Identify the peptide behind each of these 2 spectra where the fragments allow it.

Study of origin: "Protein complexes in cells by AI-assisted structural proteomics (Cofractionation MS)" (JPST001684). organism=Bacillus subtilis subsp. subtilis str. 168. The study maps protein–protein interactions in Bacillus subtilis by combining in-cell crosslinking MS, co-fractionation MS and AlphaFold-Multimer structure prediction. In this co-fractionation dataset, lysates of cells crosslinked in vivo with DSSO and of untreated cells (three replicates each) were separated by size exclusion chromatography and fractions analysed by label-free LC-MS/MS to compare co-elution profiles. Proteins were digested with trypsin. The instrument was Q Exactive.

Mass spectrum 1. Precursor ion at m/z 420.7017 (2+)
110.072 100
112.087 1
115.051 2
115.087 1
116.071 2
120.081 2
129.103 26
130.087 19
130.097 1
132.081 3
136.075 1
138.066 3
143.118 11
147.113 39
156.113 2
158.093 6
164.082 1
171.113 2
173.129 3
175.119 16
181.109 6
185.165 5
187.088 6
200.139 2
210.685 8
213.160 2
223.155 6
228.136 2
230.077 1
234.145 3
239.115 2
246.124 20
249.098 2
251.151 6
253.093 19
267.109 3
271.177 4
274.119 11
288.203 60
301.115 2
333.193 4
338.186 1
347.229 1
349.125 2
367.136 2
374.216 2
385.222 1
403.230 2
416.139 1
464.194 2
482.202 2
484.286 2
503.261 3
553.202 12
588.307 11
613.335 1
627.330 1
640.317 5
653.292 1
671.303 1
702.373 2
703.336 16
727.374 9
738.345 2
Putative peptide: HDNADLR
Certainty: almost certain
Chemical formula: C33H53N13O13
Precursor error: +0.3 ppm
Taxon: Bacillus subtilis
Observed mass: 839.389 Da
Peak identities: immonium H at 110.072, immonium R-NH3 at 112.087, y1-NH3 at 158.093, y1 at 175.119, int. DN at 230.077, b2 at 253.093, y2-NH3 at 271.177, y2 at 288.203, int. DNA at 301.115, b3-H2O at 349.125, b3 at 367.136, y3-H2O at 385.222, y3 at 403.230, int. DNAD at 416.139, b5 at 553.202, y5 at 588.307, y6 at 703.336

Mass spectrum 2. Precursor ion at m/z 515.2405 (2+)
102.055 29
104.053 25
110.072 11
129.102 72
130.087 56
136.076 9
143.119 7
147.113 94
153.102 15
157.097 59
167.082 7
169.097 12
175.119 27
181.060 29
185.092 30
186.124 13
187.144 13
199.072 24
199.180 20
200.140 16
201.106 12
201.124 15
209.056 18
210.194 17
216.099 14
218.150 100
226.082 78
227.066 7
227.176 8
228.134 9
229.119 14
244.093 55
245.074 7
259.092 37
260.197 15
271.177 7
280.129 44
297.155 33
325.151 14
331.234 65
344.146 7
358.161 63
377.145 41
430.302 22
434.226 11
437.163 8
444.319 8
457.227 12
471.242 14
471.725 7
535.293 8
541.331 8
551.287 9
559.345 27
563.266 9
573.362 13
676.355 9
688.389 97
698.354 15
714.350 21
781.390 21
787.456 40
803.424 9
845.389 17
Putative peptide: SPM(+15.99)YSGMIK
Certainty: about even
Runners-up: SPMYSGM(+15.99)IK [about even]
Taxon: Bacillus subtilis
Observed mass: 1028.466 Da
Peak identities (first sequence): immonium M at 104.053, y1-H2O at 129.102, y1-NH3 at 130.087, immonium Y at 136.076, y1 at 147.113, a2 at 157.097, b2-H2O at 167.082, b2 at 185.092, y2 at 260.197, y8²⁺ at 471.725, y5 at 535.293, y6 at 698.354, y7-CH4SO at 781.390, y7 at 845.389